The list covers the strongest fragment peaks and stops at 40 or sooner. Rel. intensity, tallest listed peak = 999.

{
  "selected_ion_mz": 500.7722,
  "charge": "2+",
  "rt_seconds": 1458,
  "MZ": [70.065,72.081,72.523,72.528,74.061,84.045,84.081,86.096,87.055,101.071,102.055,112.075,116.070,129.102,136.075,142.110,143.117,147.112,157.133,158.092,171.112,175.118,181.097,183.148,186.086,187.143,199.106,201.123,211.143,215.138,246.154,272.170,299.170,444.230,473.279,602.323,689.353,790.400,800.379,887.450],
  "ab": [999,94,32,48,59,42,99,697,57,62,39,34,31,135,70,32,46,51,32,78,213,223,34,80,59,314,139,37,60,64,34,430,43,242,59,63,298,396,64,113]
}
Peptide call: IPTSENIAR [very high, 99%]
Formula: C42H73N13O15; Calculated mass: 999.5349 Da; Explained intensity: 70%; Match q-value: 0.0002; Source protein: 6-carboxy-5,6,7,8-tetrahydropterin synthase (NITMOv2_4338, A0A0K2GIL9); Precursor neutral mass: 999.530 Da
Peaks accounted for:
immonium P: 70.065
immonium L/I: 86.096
y7: 790.400
y6: 689.353
y8(2+): 444.230
y1: 175.118
int(PT-CO): 171.112
int(PT): 199.106
y8: 887.450
a2: 183.148
y1-NH3: 158.092
y5: 602.323
b2: 211.143
immonium T: 74.061
y4: 473.279
immonium N: 87.055
int(NIA): 299.170
immonium E-H2O: 84.045
immonium E: 102.055
int(PT-H2O): 181.097
y2: 246.154

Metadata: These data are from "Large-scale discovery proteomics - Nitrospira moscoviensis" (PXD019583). The origin of the sample is Nitrospira moscoviensis. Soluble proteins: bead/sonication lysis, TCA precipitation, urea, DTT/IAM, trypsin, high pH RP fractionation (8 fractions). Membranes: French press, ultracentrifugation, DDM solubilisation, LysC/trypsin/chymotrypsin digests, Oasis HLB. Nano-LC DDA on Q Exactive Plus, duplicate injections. The sample: run type: fraction series; strain: M-1; genome: NZ_CP011801.1; material: cells; medium: NOB mineral salts medium with nitrite; setting: membrane bioreactor, steady state; extract: soluble protein fraction, high pH reversed-phase fractionated; fraction: high pH fraction 2. Digestion was done with trypsin.